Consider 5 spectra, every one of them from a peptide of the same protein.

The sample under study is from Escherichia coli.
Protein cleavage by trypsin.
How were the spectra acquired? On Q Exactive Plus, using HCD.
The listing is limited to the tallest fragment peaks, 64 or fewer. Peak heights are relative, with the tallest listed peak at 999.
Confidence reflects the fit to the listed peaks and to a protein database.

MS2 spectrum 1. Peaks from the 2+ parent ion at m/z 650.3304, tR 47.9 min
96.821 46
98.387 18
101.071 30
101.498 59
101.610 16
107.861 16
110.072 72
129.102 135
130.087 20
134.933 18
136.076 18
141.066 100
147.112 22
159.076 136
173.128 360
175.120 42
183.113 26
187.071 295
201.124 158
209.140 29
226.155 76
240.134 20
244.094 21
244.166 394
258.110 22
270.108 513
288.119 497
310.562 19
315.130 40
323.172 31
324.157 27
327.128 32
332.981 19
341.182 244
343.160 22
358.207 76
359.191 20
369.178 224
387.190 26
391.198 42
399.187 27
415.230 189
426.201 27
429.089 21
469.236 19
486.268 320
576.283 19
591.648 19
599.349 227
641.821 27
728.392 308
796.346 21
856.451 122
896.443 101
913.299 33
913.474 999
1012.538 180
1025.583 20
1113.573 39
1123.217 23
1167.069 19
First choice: GETVGQELAGNPK - high, 99%
What each peak is: immonium Q = 101.07; y1-H2O+ = 129.10; y1-NH3+ = 130.09; y1+ = 147.11; a2+ = 159.08; int. TV-CO = 173.13; int. TV-H2O = 183.11; b2+ = 187.07; int. TV = 201.12; y2-H2O+ = 226.16; y2+ = 244.17; int. QE = 258.11; b3-H2O+ = 270.11; b3+ = 288.12; int. GQE = 315.13; y3-NH3+ = 341.18; y3+ = 358.21; a4+ = 359.19; b4-H2O+ = 369.18; b4+ = 387.19; y4+ = 415.23; b5-H2O+ = 426.20; y5-NH3+ = 469.24; y5+ = 486.27; y6+ = 599.35; prec-NH3++ = 641.82; y7+ = 728.39; y8+ = 856.45; y9-NH3+ = 896.44; y9+ = 913.47; y10+ = 1012.54; y11+ = 1113.57

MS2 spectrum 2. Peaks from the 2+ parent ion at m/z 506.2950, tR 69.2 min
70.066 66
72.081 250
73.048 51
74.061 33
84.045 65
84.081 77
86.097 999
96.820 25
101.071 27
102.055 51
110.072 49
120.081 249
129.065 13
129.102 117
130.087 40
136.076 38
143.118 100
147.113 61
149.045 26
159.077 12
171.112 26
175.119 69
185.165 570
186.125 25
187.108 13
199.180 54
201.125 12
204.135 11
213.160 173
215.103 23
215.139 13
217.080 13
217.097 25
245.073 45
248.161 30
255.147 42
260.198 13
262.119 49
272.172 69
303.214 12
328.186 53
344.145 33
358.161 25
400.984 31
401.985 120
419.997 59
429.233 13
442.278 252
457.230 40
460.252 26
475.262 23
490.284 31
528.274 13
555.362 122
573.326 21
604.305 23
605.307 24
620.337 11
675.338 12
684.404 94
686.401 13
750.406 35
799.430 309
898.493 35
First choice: IVDEIGLPR - high, 99%
What each peak is: immonium P = 70.07; immonium V = 72.08; immonium E-H2O = 84.05; immonium L/I = 86.10; immonium E = 102.06; int. IG-CO = 143.12; int. IG = 171.11; y1+ = 175.12; a2+ = 185.17; int. VD-CO = 187.11; b2+ = 213.16; int. VD = 215.10; y2-NH3+ = 255.15; y2+ = 272.17; b3+ = 328.19; int. VDE = 344.15; int. DEI = 358.16; a4+ = 429.23; y4+ = 442.28; b4+ = 457.23; y5+ = 555.36; y6+ = 684.40; y7+ = 799.43; y8+ = 898.49

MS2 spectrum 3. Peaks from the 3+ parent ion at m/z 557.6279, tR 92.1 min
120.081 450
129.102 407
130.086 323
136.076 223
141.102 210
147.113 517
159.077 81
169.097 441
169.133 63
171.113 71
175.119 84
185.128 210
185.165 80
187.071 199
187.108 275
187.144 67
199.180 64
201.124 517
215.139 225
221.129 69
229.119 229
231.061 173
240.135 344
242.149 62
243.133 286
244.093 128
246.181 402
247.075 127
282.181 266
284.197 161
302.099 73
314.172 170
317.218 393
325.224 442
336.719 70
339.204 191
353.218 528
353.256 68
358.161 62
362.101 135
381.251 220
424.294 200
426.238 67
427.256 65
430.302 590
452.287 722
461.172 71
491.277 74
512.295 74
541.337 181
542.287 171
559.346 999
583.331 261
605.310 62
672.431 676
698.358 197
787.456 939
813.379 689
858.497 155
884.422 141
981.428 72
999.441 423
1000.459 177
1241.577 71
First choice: APAIVMDDADLELAVK - fairly high, 95%
What each peak is: y1-H2O+ = 129.10; y1-NH3+ = 130.09; a2+ = 141.10; y1+ = 147.11; int. DA-CO = 159.08; b2+ = 169.10; int. AV = 171.11; int. AI = 185.13; int. DA = 187.07; int. DL-CO = 201.12; int. LE-CO = 215.14; int. DL = 229.12; int. DD = 231.06; b3+ = 240.14; int. LE = 243.13; y2+ = 246.18; int. MD = 247.08; int. PAI = 282.18; int. AIV = 284.20; int. DDA = 302.10; int. ELA = 314.17; y3+ = 317.22; a4+ = 325.22; y6++ = 336.72; b4+ = 353.22; int. DLE = 358.16; int. MDD = 362.10; int. PAIV = 381.25; a5+ = 424.29; int. LELA = 427.26; y4+ = 430.30; b5+ = 452.29; int. VMDD = 461.17; y5-H2O+ = 541.34; y5+ = 559.35; b6+ = 583.33; y6+ = 672.43; b7+ = 698.36; y7+ = 787.46; b8+ = 813.38; y8+ = 858.50; b9+ = 884.42; b10-H2O+ = 981.43; b10+ = 999.44; b12+ = 1241.58

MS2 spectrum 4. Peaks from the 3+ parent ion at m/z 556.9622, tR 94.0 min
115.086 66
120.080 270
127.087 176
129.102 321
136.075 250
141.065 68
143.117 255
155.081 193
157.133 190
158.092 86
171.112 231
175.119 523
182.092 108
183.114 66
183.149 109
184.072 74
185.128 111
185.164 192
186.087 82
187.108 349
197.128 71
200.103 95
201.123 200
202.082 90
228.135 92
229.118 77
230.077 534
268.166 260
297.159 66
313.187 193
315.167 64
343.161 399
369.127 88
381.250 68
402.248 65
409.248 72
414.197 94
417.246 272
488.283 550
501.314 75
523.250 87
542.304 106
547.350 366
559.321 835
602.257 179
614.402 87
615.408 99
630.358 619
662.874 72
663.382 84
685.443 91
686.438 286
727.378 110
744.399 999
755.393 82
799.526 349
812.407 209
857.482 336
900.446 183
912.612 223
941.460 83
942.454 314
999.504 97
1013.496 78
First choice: NDIAMGPLINAAALER - high, 99%
What each peak is: int. GP-CO = 127.09; int. GP = 155.08; int. IA-CO = 157.13; y1-NH3+ = 158.09; y1+ = 175.12; int. IA = 185.13; int. NA = 186.09; int. DI-CO = 201.12; a2+ = 202.08; int. IN = 228.14; int. DI = 229.12; b2+ = 230.08; int. GPL = 268.17; a3+ = 315.17; b3+ = 343.16; int. GPLI = 381.25; b4+ = 414.20; y3+ = 417.25; y4+ = 488.28; y5+ = 559.32; b6+ = 602.26; y6+ = 630.36; y7-NH3+ = 727.38; y7+ = 744.40; y8+ = 857.48

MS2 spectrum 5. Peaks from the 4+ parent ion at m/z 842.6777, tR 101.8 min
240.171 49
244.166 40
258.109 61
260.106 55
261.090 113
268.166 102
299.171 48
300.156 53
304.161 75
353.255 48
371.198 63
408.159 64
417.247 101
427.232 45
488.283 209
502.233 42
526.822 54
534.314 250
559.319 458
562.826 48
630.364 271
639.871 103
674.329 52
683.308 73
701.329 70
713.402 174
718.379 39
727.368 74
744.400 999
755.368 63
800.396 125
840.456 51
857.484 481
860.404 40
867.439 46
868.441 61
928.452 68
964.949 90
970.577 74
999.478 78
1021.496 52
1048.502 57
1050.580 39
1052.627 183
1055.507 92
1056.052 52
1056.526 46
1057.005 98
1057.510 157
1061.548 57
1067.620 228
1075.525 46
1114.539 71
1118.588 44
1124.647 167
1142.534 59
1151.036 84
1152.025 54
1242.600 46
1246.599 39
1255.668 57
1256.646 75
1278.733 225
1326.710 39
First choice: LGEAMQAVQFGNPAERNDIAMGPLINAAALER - high, 99%
What each peak is: int. GEA = 258.11; int. MQ = 260.11; int. GPL = 268.17; int. QAV = 299.17; b3+ = 300.16; y2+ = 304.16; b4+ = 371.20; y3+ = 417.25; int. QAVQ = 427.23; y4+ = 488.28; b5+ = 502.23; y10++ = 534.31; y5+ = 559.32; y11++ = 562.83; y6+ = 630.36; b7-H2O+ = 683.31; b7+ = 701.33; y7-NH3+ = 727.37; y7+ = 744.40; b8+ = 800.40; y8-NH3+ = 840.46; y8+ = 857.48; b9+ = 928.45; b18++ = 964.95; y9+ = 970.58; b19++ = 1021.50; b20-NH3++ = 1048.50; y10-NH3+ = 1050.58; b20++ = 1057.01; b10-H2O+ = 1057.51; y20++ = 1061.55; y10+ = 1067.62; b10+ = 1075.53; b11-H2O+ = 1114.54; y21++ = 1118.59; y11+ = 1124.65; b22-NH3++ = 1142.53; b22++ = 1151.04; b12+ = 1246.60; y12+ = 1255.67; y13+ = 1326.71

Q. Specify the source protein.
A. Lactaldehyde dehydrogenase (aldA, P25553).

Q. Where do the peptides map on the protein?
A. IVDEIGLPR (191-199), GETVGQELAGNPK (209-221), APAIVMDDADLELAVK (256-271), LGEAMQAVQFGNPAERNDIAMGPLINAAALER (305-336), NDIAMGPLINAAALER (321-336).

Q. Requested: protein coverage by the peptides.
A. 15%, that is 70 of 479 residues.